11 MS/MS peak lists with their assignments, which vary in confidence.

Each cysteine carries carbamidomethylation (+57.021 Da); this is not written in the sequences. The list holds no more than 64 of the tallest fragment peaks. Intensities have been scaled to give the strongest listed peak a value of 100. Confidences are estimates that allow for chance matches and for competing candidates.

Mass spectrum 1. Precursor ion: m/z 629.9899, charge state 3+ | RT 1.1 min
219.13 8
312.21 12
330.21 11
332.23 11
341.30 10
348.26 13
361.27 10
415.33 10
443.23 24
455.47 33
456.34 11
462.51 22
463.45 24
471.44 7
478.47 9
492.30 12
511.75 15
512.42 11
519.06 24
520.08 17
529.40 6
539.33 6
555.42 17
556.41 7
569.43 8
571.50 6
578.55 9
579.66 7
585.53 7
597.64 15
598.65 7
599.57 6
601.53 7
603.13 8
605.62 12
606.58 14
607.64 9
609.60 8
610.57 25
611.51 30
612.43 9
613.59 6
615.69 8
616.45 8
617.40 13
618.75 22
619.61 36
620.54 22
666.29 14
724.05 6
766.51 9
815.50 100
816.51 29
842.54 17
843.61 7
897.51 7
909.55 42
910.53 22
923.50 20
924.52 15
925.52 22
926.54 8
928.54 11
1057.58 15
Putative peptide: not identified

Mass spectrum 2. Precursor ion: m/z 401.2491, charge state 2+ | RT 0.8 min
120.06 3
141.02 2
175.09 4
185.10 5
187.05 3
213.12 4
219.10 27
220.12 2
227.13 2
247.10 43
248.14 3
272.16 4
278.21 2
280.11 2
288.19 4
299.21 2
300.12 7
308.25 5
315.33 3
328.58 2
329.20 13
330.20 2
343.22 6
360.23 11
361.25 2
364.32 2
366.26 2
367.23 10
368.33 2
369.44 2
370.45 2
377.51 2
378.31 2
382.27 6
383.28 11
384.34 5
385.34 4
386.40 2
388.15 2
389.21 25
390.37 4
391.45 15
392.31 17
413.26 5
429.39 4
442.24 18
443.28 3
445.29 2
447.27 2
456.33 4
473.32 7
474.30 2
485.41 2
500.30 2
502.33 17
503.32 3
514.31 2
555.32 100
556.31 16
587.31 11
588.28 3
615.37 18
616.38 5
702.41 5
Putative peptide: FVIIPGR [50%]
Fragment ions:
120.06 3 unknown
141.02 2 unknown
175.09 4 y1
185.10 5 unknown
187.05 3 unknown
213.12 4 unknown
219.10 27 a2
220.12 2 unknown
227.13 2 unknown
247.10 43 b2
248.14 3 unknown
272.16 4 unknown
278.21 2 unknown
280.11 2 unknown
288.19 4 unknown
299.21 2 unknown
300.12 7 unknown
308.25 5 unknown
315.33 3 unknown
328.58 2 unknown
329.20 13 y3
330.20 2 unknown
343.22 6 unknown
360.23 11 b3
361.25 2 b3 13C
364.32 2 unknown
366.26 2 unknown
367.23 10 unknown
368.33 2 unknown
369.44 2 unknown
370.45 2 unknown
377.51 2 unknown
378.31 2 unknown
382.27 6 unknown
383.28 11 unknown
384.34 5 unknown
385.34 4 unknown
386.40 2 unknown
388.15 2 unknown
389.21 25 unknown
390.37 4 unknown
391.45 15 unknown
392.31 17 precursor-H2O 2+
413.26 5 unknown
429.39 4 unknown
442.24 18 y4
443.28 3 y4 13C
445.29 2 a4
447.27 2 unknown
456.33 4 unknown
473.32 7 b4
474.30 2 b4 13C
485.41 2 unknown
500.30 2 unknown
502.33 17 unknown
503.32 3 unknown
514.31 2 unknown
555.32 100 y5
556.31 16 y5 13C
587.31 11 unknown
588.28 3 unknown
615.37 18 unknown
616.38 5 unknown
702.41 5 unknown

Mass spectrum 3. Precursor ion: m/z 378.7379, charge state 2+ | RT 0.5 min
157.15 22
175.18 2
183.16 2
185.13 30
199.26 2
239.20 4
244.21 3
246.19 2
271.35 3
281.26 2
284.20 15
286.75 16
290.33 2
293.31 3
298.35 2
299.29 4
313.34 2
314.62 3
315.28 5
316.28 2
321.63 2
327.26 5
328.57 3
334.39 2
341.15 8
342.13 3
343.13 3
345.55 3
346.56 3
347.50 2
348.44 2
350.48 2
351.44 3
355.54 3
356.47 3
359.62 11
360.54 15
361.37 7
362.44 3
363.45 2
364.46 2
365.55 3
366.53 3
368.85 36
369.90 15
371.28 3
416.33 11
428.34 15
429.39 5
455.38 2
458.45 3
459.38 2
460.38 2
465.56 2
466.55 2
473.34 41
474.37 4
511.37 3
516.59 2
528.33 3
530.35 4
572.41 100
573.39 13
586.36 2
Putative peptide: AIVGGIAR [95%]
Mass error: -5.4 ppm
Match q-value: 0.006
Fragment ions:
157.15 22 a2 or y1-H2O
175.18 2 y1
183.16 2 unknown
185.13 30 b2
199.26 2 unknown
239.20 4 unknown
244.21 3 unknown
246.19 2 y2
271.35 3 unknown
281.26 2 unknown
284.20 15 b3
286.75 16 y6 2+
290.33 2 unknown
293.31 3 unknown
298.35 2 unknown
299.29 4 unknown
313.34 2 unknown
314.62 3 unknown
315.28 5 unknown
316.28 2 unknown
321.63 2 unknown
327.26 5 unknown
328.57 3 unknown
334.39 2 unknown
341.15 8 unknown
342.13 3 unknown
343.13 3 unknown
345.55 3 unknown
346.56 3 unknown
347.50 2 unknown
348.44 2 unknown
350.48 2 unknown
351.44 3 unknown
355.54 3 unknown
356.47 3 unknown
359.62 11 unknown
360.54 15 unknown
361.37 7 unknown
362.44 3 unknown
363.45 2 unknown
364.46 2 unknown
365.55 3 unknown
366.53 3 unknown
368.85 36 unknown
369.90 15 unknown
371.28 3 unknown
416.33 11 y4
428.34 15 unknown
429.39 5 unknown
455.38 2 unknown
458.45 3 unknown
459.38 2 unknown
460.38 2 unknown
465.56 2 unknown
466.55 2 unknown
473.34 41 y5
474.37 4 y5 13C
511.37 3 b6
516.59 2 unknown
528.33 3 unknown
530.35 4 unknown
572.41 100 y6
573.39 13 y6 13C
586.36 2 unknown

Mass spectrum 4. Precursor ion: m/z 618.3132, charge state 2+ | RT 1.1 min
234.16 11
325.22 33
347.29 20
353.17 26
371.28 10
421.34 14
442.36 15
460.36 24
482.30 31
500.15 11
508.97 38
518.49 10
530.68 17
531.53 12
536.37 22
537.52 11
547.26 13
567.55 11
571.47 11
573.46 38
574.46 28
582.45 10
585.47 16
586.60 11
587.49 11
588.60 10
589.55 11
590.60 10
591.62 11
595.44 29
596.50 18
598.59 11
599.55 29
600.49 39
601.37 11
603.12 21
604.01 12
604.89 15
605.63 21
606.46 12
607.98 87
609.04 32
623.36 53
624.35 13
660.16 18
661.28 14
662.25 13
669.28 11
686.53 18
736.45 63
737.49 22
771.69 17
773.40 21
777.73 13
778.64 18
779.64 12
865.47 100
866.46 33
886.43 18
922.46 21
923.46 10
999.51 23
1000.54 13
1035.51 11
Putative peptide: EAGIELSDFVR [95%]
Mass error: -6.1 ppm
Fragment ions:
234.16 11 unknown
325.22 33 unknown
347.29 20 unknown
353.17 26 b4-H2O
371.28 10 b4
421.34 14 y3
442.36 15 unknown
460.36 24 unknown
482.30 31 b5-H2O
500.15 11 b5
508.97 38 unknown
518.49 10 unknown
530.68 17 unknown
531.53 12 unknown
536.37 22 y4
537.52 11 y4 13C
547.26 13 unknown
567.55 11 unknown
571.47 11 unknown
573.46 38 unknown
574.46 28 unknown
582.45 10 unknown
585.47 16 unknown
586.60 11 unknown
587.49 11 unknown
588.60 10 unknown
589.55 11 unknown
590.60 10 unknown
591.62 11 unknown
595.44 29 b6-H2O
596.50 18 unknown
598.59 11 unknown
599.55 29 unknown
600.49 39 unknown
601.37 11 unknown
603.12 21 unknown
604.01 12 unknown
604.89 15 unknown
605.63 21 unknown
606.46 12 unknown
607.98 87 unknown
609.04 32 unknown
623.36 53 y5
624.35 13 y5 13C
660.16 18 unknown
661.28 14 unknown
662.25 13 unknown
669.28 11 unknown
686.53 18 unknown
736.45 63 y6
737.49 22 y6 13C
771.69 17 unknown
773.40 21 unknown
777.73 13 unknown
778.64 18 unknown
779.64 12 unknown
865.47 100 y7
866.46 33 y7 13C
886.43 18 unknown
922.46 21 unknown
923.46 10 unknown
999.51 23 unknown
1000.54 13 unknown
1035.51 11 y9

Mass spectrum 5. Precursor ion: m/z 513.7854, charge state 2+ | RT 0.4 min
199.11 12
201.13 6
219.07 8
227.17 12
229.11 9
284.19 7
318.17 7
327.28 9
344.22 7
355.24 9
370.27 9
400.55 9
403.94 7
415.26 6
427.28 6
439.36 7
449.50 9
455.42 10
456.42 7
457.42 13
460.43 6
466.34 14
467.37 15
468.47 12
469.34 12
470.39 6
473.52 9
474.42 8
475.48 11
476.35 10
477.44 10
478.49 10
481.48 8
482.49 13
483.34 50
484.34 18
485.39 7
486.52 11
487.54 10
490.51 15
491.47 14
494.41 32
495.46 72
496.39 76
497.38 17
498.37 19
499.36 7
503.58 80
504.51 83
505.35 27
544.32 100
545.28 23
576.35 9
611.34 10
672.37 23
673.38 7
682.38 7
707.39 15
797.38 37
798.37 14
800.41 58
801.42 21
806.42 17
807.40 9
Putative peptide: LLGAQPGSQR [75%]
Fragment ions:
199.11 12 a2
201.13 6 unknown
219.07 8 unknown
227.17 12 b2
229.11 9 unknown
284.19 7 b3
318.17 7 unknown
327.28 9 a4
344.22 7 unknown
355.24 9 b4
370.27 9 unknown
400.55 9 unknown
403.94 7 unknown
415.26 6 unknown
427.28 6 unknown
439.36 7 unknown
449.50 9 unknown
455.42 10 unknown
456.42 7 unknown
457.42 13 y9 2+
460.43 6 unknown
466.34 14 b5-NH3
467.37 15 unknown
468.47 12 unknown
469.34 12 unknown
470.39 6 unknown
473.52 9 unknown
474.42 8 unknown
475.48 11 unknown
476.35 10 unknown
477.44 10 unknown
478.49 10 unknown
481.48 8 unknown
482.49 13 unknown
483.34 50 b5
484.34 18 b5 13C
485.39 7 unknown
486.52 11 unknown
487.54 10 unknown
490.51 15 unknown
491.47 14 unknown
494.41 32 unknown
495.46 72 unknown
496.39 76 unknown
497.38 17 unknown
498.37 19 unknown
499.36 7 unknown
503.58 80 unknown
504.51 83 precursor-H2O 2+
505.35 27 unknown
544.32 100 y5
545.28 23 y5 13C
576.35 9 unknown
611.34 10 unknown
672.37 23 y6
673.38 7 y6 13C
682.38 7 unknown
707.39 15 b8-NH3
797.38 37 unknown
798.37 14 unknown
800.41 58 y8
801.42 21 y8 13C
806.42 17 unknown
807.40 9 unknown

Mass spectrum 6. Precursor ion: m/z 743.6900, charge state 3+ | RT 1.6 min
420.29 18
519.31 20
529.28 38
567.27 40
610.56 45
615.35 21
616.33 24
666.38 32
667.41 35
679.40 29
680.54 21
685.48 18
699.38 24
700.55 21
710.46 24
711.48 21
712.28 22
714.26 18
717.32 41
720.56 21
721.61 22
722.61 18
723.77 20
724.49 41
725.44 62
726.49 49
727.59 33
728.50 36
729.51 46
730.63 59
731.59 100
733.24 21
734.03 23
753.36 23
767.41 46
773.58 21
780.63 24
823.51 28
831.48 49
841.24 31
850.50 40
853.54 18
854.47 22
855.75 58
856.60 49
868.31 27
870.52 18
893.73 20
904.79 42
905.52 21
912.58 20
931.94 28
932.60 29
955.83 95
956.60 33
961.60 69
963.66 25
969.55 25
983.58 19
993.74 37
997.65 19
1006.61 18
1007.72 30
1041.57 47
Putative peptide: no reliable match

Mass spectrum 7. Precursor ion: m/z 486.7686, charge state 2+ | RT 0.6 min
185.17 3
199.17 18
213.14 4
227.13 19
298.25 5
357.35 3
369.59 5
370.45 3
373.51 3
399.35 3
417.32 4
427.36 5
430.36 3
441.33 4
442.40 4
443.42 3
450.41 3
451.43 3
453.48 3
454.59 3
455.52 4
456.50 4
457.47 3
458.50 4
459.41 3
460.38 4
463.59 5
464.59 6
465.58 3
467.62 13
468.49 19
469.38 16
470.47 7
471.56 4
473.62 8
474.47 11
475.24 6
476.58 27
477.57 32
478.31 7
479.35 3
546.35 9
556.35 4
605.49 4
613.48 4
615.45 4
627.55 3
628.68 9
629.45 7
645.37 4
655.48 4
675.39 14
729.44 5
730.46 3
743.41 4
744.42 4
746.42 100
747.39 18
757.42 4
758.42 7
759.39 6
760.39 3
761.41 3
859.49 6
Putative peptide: ILAEEIER [80%]
Fragment ions:
185.17 3 unknown
199.17 18 a2
213.14 4 unknown
227.13 19 b2
298.25 5 b3
357.35 3 unknown
369.59 5 unknown
370.45 3 unknown
373.51 3 unknown
399.35 3 unknown
417.32 4 y3
427.36 5 b4
430.36 3 unknown
441.33 4 unknown
442.40 4 unknown
443.42 3 unknown
450.41 3 unknown
451.43 3 unknown
453.48 3 unknown
454.59 3 unknown
455.52 4 unknown
456.50 4 unknown
457.47 3 unknown
458.50 4 unknown
459.41 3 unknown
460.38 4 unknown
463.59 5 unknown
464.59 6 unknown
465.58 3 unknown
467.62 13 unknown
468.49 19 unknown
469.38 16 unknown
470.47 7 unknown
471.56 4 unknown
473.62 8 unknown
474.47 11 unknown
475.24 6 unknown
476.58 27 unknown
477.57 32 precursor-H2O 2+
478.31 7 unknown
479.35 3 unknown
546.35 9 y4
556.35 4 b5
605.49 4 unknown
613.48 4 unknown
615.45 4 unknown
627.55 3 unknown
628.68 9 unknown
629.45 7 unknown
645.37 4 unknown
655.48 4 unknown
675.39 14 y5
729.44 5 unknown
730.46 3 unknown
743.41 4 unknown
744.42 4 unknown
746.42 100 y6
747.39 18 y6 13C
757.42 4 unknown
758.42 7 unknown
759.39 6 unknown
760.39 3 unknown
761.41 3 unknown
859.49 6 y7

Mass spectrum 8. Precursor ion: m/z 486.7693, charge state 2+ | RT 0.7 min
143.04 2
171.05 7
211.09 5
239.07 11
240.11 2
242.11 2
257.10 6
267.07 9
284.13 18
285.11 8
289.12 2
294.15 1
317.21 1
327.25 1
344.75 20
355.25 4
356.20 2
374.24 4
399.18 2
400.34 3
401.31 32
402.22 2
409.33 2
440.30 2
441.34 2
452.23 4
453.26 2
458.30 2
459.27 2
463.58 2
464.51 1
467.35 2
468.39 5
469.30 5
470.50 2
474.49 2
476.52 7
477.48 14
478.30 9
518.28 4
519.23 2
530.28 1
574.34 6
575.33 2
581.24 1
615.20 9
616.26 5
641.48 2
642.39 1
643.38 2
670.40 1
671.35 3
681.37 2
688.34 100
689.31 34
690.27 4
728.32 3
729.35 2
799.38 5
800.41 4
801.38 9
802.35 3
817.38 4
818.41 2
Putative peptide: LGLDDAQLK [50%]
Fragment ions:
143.04 2 unknown
171.05 7 b2
211.09 5 unknown
239.07 11 unknown
240.11 2 unknown
242.11 2 unknown
257.10 6 unknown
267.07 9 b3-NH3
284.13 18 b3
285.11 8 unknown
289.12 2 unknown
294.15 1 unknown
317.21 1 unknown
327.25 1 unknown
344.75 20 unknown
355.25 4 unknown
356.20 2 unknown
374.24 4 unknown
399.18 2 b4
400.34 3 unknown
401.31 32 unknown
402.22 2 unknown
409.33 2 unknown
440.30 2 unknown
441.34 2 unknown
452.23 4 unknown
453.26 2 unknown
458.30 2 unknown
459.27 2 unknown
463.58 2 unknown
464.51 1 unknown
467.35 2 unknown
468.39 5 unknown
469.30 5 unknown
470.50 2 unknown
474.49 2 unknown
476.52 7 unknown
477.48 14 precursor-H2O 2+
478.30 9 unknown
518.28 4 unknown
519.23 2 unknown
530.28 1 unknown
574.34 6 y5
575.33 2 y5 13C
581.24 1 unknown
615.20 9 unknown
616.26 5 unknown
641.48 2 unknown
642.39 1 unknown
643.38 2 unknown
670.40 1 unknown
671.35 3 y6-H2O
681.37 2 unknown
688.34 100 unknown
689.31 34 y6
690.27 4 y6 13C
728.32 3 unknown
729.35 2 unknown
799.38 5 unknown
800.41 4 unknown
801.38 9 unknown
802.35 3 unknown
817.38 4 unknown
818.41 2 unknown

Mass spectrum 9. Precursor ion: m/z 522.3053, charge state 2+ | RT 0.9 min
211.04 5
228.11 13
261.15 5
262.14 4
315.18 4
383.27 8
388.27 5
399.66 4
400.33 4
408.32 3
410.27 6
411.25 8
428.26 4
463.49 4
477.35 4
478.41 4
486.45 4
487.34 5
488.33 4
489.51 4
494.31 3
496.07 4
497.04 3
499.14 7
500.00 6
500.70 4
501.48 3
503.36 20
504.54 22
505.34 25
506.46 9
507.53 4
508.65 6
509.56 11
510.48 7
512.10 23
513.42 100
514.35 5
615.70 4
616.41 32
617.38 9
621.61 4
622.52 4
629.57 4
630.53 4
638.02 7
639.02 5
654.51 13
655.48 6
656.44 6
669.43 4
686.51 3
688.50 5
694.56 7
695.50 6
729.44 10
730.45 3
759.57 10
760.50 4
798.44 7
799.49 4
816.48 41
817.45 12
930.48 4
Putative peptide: LNSLLDGALK [95%]
Mass error: -5.9 ppm
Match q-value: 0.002
Fragment ions:
211.04 5 b2-NH3
228.11 13 b2
261.15 5 unknown
262.14 4 unknown
315.18 4 b3
383.27 8 unknown
388.27 5 y4
399.66 4 unknown
400.33 4 unknown
408.32 3 unknown
410.27 6 b4-H2O
411.25 8 b4-NH3
428.26 4 b4
463.49 4 unknown
477.35 4 unknown
478.41 4 unknown
486.45 4 unknown
487.34 5 unknown
488.33 4 unknown
489.51 4 unknown
494.31 3 unknown
496.07 4 unknown
497.04 3 unknown
499.14 7 unknown
500.00 6 unknown
500.70 4 unknown
501.48 3 unknown
503.36 20 y5
504.54 22 unknown
505.34 25 unknown
506.46 9 unknown
507.53 4 unknown
508.65 6 unknown
509.56 11 unknown
510.48 7 unknown
512.10 23 unknown
513.42 100 precursor-H2O 2+
514.35 5 unknown
615.70 4 unknown
616.41 32 y6
617.38 9 y6 13C
621.61 4 unknown
622.52 4 unknown
629.57 4 unknown
630.53 4 unknown
638.02 7 unknown
639.02 5 unknown
654.51 13 unknown
655.48 6 unknown
656.44 6 b6
669.43 4 unknown
686.51 3 unknown
688.50 5 unknown
694.56 7 unknown
695.50 6 unknown
729.44 10 y7
730.45 3 y7 13C
759.57 10 unknown
760.50 4 unknown
798.44 7 y8-H2O
799.49 4 unknown
816.48 41 y8
817.45 12 y8 13C
930.48 4 y9

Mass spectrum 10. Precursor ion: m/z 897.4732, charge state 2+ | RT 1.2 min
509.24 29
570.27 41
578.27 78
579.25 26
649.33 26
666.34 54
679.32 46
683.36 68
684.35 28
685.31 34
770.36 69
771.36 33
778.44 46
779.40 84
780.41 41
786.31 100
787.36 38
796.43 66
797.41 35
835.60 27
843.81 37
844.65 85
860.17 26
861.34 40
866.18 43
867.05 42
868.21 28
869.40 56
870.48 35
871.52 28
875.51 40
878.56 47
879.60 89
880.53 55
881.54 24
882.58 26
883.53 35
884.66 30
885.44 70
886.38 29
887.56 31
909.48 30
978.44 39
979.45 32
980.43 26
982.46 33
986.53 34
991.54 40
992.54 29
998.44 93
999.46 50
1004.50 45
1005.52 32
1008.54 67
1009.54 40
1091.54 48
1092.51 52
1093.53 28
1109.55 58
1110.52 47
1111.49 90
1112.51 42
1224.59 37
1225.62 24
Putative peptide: LPETELLLAEVTYM[+15.9949]R [60%]
Fragment ions:
509.24 29 unknown
570.27 41 b5
578.27 78 unknown
579.25 26 unknown
649.33 26 unknown
666.34 54 unknown
679.32 46 unknown
683.36 68 b6
684.35 28 b6 13C
685.31 34 y5
770.36 69 unknown
771.36 33 unknown
778.44 46 unknown
779.40 84 unknown
780.41 41 unknown
786.31 100 unknown
787.36 38 unknown
796.43 66 b7
797.41 35 b7 13C
835.60 27 unknown
843.81 37 unknown
844.65 85 unknown
860.17 26 unknown
861.34 40 unknown
866.18 43 unknown
867.05 42 unknown
868.21 28 unknown
869.40 56 unknown
870.48 35 unknown
871.52 28 unknown
875.51 40 unknown
878.56 47 unknown
879.60 89 unknown
880.53 55 unknown
881.54 24 unknown
882.58 26 unknown
883.53 35 unknown
884.66 30 unknown
885.44 70 y7
886.38 29 y7 13C
887.56 31 unknown
909.48 30 b8
978.44 39 unknown
979.45 32 unknown
980.43 26 unknown
982.46 33 unknown
986.53 34 unknown
991.54 40 unknown
992.54 29 unknown
998.44 93 y8
999.46 50 y8 13C
1004.50 45 unknown
1005.52 32 unknown
1008.54 67 unknown
1009.54 40 unknown
1091.54 48 unknown
1092.51 52 unknown
1093.53 28 unknown
1109.55 58 b10
1110.52 47 b10 13C
1111.49 90 y9
1112.51 42 y9 13C
1224.59 37 y10
1225.62 24 y10 13C

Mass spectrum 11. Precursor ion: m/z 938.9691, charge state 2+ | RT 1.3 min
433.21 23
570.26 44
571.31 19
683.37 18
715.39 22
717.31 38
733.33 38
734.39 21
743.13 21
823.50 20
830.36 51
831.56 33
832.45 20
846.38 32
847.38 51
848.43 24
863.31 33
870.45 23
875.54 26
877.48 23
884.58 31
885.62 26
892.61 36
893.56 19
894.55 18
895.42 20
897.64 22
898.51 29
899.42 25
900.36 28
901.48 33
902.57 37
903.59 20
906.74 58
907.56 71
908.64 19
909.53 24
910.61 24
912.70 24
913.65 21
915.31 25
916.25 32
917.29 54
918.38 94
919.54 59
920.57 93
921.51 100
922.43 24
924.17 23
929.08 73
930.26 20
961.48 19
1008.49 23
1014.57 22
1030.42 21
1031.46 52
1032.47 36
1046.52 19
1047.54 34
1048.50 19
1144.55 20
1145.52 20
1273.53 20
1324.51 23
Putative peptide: unknown

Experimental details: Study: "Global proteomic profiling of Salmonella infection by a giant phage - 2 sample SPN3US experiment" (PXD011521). Digest: trypsin. Mass spectrometer: LTQ Orbitrap Velos. Fragment tolerance: 0.5 m/z.